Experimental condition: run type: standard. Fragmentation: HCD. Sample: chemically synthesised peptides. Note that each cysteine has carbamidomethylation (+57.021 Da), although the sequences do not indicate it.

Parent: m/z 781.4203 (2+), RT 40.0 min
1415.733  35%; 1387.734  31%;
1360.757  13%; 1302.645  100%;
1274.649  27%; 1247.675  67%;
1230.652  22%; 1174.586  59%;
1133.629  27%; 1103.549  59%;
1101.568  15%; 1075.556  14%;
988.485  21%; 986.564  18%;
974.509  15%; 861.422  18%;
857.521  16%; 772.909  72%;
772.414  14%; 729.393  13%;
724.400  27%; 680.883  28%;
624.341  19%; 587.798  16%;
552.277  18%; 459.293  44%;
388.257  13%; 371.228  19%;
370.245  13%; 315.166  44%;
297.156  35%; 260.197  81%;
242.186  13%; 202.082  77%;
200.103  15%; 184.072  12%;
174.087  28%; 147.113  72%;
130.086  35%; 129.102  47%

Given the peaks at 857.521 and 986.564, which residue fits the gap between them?
With a residue mass of 129.043, glutamate (E) matches the gap of 129.043.

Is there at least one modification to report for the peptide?
The answer is no.

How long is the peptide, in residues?
13 residues in total.

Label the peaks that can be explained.
ion	m/z
b11+	1302.645
y2+	260.197
b2+	202.082
y1+	147.113
precursor-NH3++	772.909
y10+	1247.675
b9+	1103.549
b10+	1174.586
y1-H2O+	129.102
y4+	459.293
b3+	315.166
b12+	1415.733
y1-NH3+	130.086
b3-H2O+	297.156
a12+	1387.734
a2+	174.087
y11++	680.883
y12++	724.400
y9+	1133.629
a11+	1274.649
y10-NH3+	1230.652
y3-NH3+	371.228
y10++	624.341
y8+	986.564
b7+	861.422
b9++	552.277
b10++	587.798
y7+	857.521
internal AQ	200.103
b8+	974.509
precursor-H2O++	772.414
a9+	1075.556
y3-H2O+	370.245
y3+	388.257
y2-H2O+	242.186
y11+	1360.757
b2-H2O+	184.072

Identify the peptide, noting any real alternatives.
NSINFERLEAQLK
Posterior probability: 0.99

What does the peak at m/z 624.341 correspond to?
m/z 624.341 corresponds to y10++, i.e. the last 10 residues (NFERLEAQLK), charge 2+.